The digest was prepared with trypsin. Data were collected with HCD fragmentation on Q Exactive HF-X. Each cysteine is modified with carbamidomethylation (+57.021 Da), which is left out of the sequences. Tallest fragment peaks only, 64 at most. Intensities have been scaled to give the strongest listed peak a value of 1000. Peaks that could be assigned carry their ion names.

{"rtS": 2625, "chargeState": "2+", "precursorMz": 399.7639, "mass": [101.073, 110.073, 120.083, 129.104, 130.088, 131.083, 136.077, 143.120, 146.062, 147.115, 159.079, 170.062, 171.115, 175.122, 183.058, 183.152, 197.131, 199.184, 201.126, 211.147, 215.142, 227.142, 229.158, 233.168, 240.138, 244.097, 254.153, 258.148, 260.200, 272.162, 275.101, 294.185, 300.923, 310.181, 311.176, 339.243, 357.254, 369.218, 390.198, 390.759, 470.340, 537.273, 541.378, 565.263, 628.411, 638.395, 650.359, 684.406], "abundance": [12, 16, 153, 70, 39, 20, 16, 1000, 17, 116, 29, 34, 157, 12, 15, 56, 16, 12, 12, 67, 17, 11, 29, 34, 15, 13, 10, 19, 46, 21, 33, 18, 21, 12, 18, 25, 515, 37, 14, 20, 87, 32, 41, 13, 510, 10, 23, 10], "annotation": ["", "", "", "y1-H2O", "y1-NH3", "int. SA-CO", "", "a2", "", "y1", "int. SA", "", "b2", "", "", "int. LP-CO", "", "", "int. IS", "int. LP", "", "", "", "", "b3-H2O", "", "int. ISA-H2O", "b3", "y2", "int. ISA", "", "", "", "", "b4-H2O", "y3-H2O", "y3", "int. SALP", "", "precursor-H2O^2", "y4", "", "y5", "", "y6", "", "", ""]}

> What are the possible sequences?
GISALPLK (prob. 0.99)

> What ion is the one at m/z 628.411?
Ion: y6. m/z: 628.411. Corresponds to the last 6 residues (SALPLK), charge 1+.